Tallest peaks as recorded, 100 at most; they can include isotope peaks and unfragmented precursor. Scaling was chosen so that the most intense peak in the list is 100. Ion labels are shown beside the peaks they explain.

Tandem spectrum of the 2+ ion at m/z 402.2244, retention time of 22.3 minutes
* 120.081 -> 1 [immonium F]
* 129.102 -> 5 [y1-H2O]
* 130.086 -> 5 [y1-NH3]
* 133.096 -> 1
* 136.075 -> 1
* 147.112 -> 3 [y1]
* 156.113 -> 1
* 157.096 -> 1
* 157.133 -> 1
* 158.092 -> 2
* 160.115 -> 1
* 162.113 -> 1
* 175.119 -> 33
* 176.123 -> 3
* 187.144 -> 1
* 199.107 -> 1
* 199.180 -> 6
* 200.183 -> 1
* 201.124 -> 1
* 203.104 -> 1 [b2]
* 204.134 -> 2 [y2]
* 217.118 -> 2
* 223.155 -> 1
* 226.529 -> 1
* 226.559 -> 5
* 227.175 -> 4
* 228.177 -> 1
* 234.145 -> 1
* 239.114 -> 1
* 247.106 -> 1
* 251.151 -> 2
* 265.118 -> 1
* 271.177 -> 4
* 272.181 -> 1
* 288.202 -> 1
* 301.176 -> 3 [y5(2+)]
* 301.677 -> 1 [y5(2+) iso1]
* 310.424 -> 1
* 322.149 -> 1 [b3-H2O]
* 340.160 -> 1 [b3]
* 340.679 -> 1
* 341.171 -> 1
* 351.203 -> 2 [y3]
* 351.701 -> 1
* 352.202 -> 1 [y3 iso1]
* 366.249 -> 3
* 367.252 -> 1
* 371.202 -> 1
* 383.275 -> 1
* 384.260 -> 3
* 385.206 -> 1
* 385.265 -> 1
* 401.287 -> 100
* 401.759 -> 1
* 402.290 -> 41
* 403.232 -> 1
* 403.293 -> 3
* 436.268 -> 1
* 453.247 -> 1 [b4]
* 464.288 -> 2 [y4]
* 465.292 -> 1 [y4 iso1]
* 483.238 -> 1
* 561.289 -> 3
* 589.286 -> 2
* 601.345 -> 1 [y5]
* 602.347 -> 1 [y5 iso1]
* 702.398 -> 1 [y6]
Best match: TTHLFGK
Confidence in the match: 0.99
PTMs: none
Elemental formula: C37H58N10O10
Calculated mass: 802.4337 Da
Matched intensity: 11%
Bond coverage: 6 of 6
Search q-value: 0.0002
Protein: ADP-heptose:LPS heptosyltransferase (Ferpe_1861, H9UEG8)
Protein's organism: Fervidobacterium pennivorans
Residues the ladder does not order: none

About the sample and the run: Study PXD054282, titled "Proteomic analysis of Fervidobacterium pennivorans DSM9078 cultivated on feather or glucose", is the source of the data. The biological material was derived from Fervidobacterium pennivorans DSM 9078. Sample conditions: strain: DSM 9078; genome: CP003260. Protein cleavage by trypsin. Which instrument? Orbitrap Exploris 480.